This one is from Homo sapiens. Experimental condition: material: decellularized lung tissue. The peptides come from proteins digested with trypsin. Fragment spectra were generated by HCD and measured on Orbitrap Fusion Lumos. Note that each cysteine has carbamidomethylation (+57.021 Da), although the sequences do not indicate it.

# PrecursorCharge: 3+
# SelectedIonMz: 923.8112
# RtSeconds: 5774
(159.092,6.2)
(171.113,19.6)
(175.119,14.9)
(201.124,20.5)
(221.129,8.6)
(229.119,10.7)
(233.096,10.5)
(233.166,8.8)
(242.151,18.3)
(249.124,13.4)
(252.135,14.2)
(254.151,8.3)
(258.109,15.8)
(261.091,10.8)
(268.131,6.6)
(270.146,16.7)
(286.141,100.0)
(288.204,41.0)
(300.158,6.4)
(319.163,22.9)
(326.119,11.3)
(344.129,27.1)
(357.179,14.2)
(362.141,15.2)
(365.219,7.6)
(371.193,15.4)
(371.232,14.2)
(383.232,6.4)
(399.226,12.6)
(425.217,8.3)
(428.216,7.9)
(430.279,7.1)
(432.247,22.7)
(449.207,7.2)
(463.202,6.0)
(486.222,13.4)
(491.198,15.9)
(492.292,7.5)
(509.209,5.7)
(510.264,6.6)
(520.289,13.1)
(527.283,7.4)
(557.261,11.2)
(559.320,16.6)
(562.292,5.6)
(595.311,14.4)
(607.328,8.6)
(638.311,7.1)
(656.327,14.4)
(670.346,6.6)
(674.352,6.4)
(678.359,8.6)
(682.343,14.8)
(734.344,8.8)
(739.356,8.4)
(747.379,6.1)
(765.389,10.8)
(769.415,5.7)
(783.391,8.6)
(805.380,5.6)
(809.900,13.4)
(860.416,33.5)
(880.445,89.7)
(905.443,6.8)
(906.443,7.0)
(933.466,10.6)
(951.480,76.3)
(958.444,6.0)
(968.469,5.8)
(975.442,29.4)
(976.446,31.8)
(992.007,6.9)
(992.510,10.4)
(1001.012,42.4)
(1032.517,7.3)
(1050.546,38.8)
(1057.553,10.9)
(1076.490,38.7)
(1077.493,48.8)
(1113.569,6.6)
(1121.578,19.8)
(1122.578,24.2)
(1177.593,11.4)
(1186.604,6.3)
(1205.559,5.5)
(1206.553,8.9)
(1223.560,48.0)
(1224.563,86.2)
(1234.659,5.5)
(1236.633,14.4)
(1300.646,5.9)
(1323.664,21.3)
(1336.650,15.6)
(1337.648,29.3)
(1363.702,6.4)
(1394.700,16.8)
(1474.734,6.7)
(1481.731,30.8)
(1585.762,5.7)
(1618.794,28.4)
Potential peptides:
1. VADLQELPATIHSASWVAPTSYLGDK | 0.99
Modified residues: none
Molecular formula: C125H193N31O40
Error: +3.5 ppm
Bond coverage: 19 of 25
Precursor neutral mass: 2768.412 Da
Order taken from the database: V1-A2, P8-I11, G24-K26
Interpreted peaks: imm W = 159.092, b2 = 171.113, int DL-CO = 201.124, int DL = 229.119, int LQ = 242.151, int PAT-H2O = 252.135, int QE = 258.109, b3-H2O = 268.131, int PAT = 270.146, b3 = 286.141, int ADL = 300.158, y3 = 319.163, int DLQ = 357.179, int LQE = 371.193, a4 = 371.232, int LPAT = 383.232, b4 = 399.226, int ADLQ = 428.216, y4 = 432.247, int PTSY = 449.207, int DLQE = 486.222, int PATIH = 520.289, b5 = 527.283, int PTSYL = 562.292, y5 = 595.311, b6-H2O = 638.311, b6 = 656.327, y6 = 682.343, b7 = 769.415, y7 = 783.391, y15++ = 809.900, y8 = 880.445, y9-H2O = 933.466, y9 = 951.480, y19-H2O++ = 992.007, y19-H2O++ isotope = 992.510, y19++ = 1001.012, y10 = 1050.546, y20++ = 1057.553, y21-NH3++ = 1113.569, y22-NH3++ = 1177.593, y11 = 1236.633, y12 = 1323.664, y13 = 1394.700, y14 = 1481.731, y15 = 1618.794